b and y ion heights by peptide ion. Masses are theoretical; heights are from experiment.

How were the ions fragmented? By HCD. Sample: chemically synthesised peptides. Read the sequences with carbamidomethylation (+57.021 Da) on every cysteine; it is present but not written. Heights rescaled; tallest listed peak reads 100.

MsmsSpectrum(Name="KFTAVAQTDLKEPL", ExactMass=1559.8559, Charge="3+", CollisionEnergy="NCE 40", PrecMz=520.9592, peak_list=[
    (132.102,26,"y1"),
    (229.155,100,"y2"),
    (276.171,14,"b2"),
    (309.684,3,"b6^2"),
    (358.197,6,"y3"),
    (377.218,10,"b3"),
    (448.255,43,"b4"),
    (547.324,72,"b5"),
    (599.376,9,"y5"),
    (618.361,24,"b6"),
    (714.403,4,"y6"),
    (746.420,7,"b7"),
    (962.494,6,"b9"),
    (1075.578,1,"b10")
])

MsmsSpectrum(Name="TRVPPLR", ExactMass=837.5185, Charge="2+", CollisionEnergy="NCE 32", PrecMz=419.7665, peak_list=[
    (175.119,93,"y1"),
    (227.642,39,"b4^2"),
    (241.658,14,"y4^2"),
    (258.156,31,"b2"),
    (276.169,13,"b5^2"),
    (288.203,2,"y2"),
    (291.192,1,"y5^2"),
    (332.711,1,"b6^2"),
    (357.224,39,"b3"),
    (369.243,12,"y6^2"),
    (385.256,13,"y3"),
    (454.277,7,"b4"),
    (482.309,100,"y4"),
    (551.330,2,"b5"),
    (581.377,61,"y5"),
    (664.414,36,"b6")
])

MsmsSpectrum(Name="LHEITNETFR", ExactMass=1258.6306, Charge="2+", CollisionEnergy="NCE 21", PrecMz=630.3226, peak_list=[
    (175.119,2,"y1"),
    (251.150,94,"b2"),
    (322.187,2,"y2"),
    (380.193,37,"b3"),
    (423.235,4,"y3"),
    (493.277,17,"b4"),
    (505.251,1,"y8^2"),
    (552.278,2,"y4"),
    (573.781,74,"y9^2"),
    (594.325,4,"b5"),
    (666.321,9,"y5"),
    (708.367,2,"b6"),
    (767.368,29,"y6"),
    (880.452,32,"y7"),
    (938.458,1,"b8"),
    (1009.495,100,"y8"),
    (1085.526,2,"b9"),
    (1146.554,1,"y9")
])

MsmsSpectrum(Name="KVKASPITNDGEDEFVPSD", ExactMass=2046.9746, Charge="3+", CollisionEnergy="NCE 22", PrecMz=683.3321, peak_list=[
    (134.045,2,"y1"),
    (221.077,4,"y2"),
    (228.171,1,"b2"),
    (318.130,90,"y3"),
    (356.266,1,"b3"),
    (362.739,1,"b7^2"),
    (413.263,1,"b8^2"),
    (417.198,2,"y4"),
    (427.303,1,"b4"),
    (470.285,1,"b9^2"),
    (514.335,1,"b5"),
    (527.798,1,"b10^2"),
    (556.309,1,"b11^2"),
    (611.388,1,"b6"),
    (620.830,1,"b12^2"),
    (678.344,1,"b13^2"),
    (724.472,1,"b7"),
    (742.865,4,"b14^2"),
    (816.399,15,"b15^2"),
    (825.519,1,"b8"),
    (865.933,100,"b16^2"),
    (914.460,1,"b17^2"),
    (939.562,1,"b9"),
    (957.976,2,"b18^2"),
    (1054.589,1,"b10"),
    (1631.791,1,"b15")
])